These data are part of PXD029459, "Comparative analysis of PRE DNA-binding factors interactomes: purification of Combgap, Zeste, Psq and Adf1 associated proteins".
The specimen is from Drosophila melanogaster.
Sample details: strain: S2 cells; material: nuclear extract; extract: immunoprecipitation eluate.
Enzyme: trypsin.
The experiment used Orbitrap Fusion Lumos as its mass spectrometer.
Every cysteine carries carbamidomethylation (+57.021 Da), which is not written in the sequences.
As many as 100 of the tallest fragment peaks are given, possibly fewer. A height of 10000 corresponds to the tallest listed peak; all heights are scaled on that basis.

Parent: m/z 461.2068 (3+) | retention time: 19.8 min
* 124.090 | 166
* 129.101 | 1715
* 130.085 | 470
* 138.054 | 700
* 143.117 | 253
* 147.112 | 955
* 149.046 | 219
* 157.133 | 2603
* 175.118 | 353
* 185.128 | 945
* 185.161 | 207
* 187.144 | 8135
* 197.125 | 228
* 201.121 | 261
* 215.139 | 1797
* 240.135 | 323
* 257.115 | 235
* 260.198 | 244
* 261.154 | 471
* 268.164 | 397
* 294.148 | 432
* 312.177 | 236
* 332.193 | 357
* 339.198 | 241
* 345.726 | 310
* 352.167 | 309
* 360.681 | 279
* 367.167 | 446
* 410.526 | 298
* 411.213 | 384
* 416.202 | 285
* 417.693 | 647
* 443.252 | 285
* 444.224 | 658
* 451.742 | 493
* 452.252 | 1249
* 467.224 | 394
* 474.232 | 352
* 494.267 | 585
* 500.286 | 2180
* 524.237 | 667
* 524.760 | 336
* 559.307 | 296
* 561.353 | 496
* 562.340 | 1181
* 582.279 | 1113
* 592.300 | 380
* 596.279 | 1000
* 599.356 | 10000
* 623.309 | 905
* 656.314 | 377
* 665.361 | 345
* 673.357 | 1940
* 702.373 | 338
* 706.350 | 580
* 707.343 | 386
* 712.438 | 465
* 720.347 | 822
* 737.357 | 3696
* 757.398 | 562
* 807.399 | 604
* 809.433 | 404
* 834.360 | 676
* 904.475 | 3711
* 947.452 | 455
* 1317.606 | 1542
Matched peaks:
- 175.12: y1 +R
- 467.22: y3 +YE
- 596.28: y4 +E
- 367.17: y5^2 +H
- 834.36: y6 +T
- 417.69: y6^2
- 947.45: y7 +L
- 474.23: y7^2
- 524.76: y8^2 +T
- 582.28: y9^2 +D
Best match: AM(ox)DTLTHEYER
How sure: probable
Other candidates: -
Modified residues: oxidation on M2 | Elemental formula: C57H88N16O22S | Calculated mass: 1380.5980 Da | Precursor mass error: +0.4 ppm | Share of listed intensity explained: 9% | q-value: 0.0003 | Protein: GEO02601p1 (EG:63B12.11, Q9W551) | Location: 32-42 | Species: Drosophila melanogaster | Neutral mass: 1380.599 Da | Residues whose order the peaks leave open: A1-M2, Y9-E10